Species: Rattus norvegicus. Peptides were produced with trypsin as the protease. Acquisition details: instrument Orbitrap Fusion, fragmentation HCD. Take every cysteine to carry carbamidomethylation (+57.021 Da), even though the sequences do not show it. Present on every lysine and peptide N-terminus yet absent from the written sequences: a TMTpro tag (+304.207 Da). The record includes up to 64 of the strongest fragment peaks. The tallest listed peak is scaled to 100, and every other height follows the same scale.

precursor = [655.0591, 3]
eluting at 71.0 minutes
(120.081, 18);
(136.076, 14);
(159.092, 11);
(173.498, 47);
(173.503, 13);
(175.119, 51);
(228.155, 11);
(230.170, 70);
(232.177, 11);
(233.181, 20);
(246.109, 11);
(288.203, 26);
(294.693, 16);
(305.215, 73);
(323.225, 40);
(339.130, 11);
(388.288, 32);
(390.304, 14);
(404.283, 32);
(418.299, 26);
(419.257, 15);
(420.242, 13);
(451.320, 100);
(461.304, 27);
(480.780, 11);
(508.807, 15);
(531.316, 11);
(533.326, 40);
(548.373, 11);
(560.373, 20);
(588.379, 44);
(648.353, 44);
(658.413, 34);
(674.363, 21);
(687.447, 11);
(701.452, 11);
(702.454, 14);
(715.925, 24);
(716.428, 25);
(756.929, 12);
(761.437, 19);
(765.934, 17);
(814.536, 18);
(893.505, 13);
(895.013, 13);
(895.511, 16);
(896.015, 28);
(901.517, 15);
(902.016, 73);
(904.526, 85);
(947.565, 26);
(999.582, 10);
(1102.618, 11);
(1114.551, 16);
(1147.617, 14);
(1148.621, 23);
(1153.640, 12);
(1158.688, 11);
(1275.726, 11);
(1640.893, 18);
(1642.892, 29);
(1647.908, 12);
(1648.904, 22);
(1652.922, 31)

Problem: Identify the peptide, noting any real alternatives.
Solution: LDDLVRPYVHK
ID confidence: very high, 99%
Close rivals: none close

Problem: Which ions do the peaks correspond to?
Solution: immonium Y = 136.076 | y2(2+) = 294.693 | cleaved tag = 305.215 | a1 = 390.304 | b1 = 418.299 | y1 = 451.320 | b6(2+) = 508.807 | b2 = 533.326 | y2 = 588.379 | b3 = 648.353 | y8(2+) = 658.413 | y3 = 687.447 | y9(2+) = 715.925 | y9(2+) iso1 = 716.428 | b10(2+) = 756.929 | b4 = 761.437 | y5 = 947.565 | b6-NH3 = 999.582

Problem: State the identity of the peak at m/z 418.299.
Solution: m/z 418.299 is b1: the first residue (L), charge 1+.